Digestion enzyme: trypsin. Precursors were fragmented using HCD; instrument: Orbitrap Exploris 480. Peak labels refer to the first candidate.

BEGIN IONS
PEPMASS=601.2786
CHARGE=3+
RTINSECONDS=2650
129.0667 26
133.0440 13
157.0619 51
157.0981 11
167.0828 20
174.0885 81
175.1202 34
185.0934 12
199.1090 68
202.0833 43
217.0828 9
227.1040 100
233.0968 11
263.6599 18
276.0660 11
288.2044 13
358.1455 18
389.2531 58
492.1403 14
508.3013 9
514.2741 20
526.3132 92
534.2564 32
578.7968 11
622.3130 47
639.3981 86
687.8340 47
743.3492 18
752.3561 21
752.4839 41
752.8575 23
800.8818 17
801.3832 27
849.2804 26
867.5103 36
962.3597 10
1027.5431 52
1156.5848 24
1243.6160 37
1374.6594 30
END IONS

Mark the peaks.
133.04 -> immonium C(cam); 157.10 -> internal SP-CO; 167.08 -> internal SP-H2O; 174.09 -> a2; 175.12 -> y1; 185.09 -> internal SP; 199.11 -> internal PE-CO; 202.08 -> b2; 217.08 -> internal SE; 227.10 -> internal PE; 263.66 -> y4 2+; 276.07 -> internal C[+57.0215]D; 288.20 -> y2; 358.15 -> internal PEM; 389.25 -> y3; 492.14 -> internal SEC[+57.0215]D; 508.30 -> y4-H2O; 514.27 -> y8 2+; 526.31 -> y4; 534.26 -> y13 3+; 578.80 -> y9 2+; 622.31 -> y10 2+; 639.40 -> y5; 687.83 -> y11 2+; 743.35 -> y12-H2O 2+; 752.36 -> y12 2+; 752.48 -> y6; 752.86 -> y12 2+ 13C; 800.88 -> y13 2+; 801.38 -> y13 2+ 13C; 867.51 -> y7; 1027.54 -> y8; 1156.58 -> y9; 1243.62 -> y10; 1374.66 -> y11

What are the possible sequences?
1. NSPEMSEC[+57.0215]DILHTLR (confidence 0.99)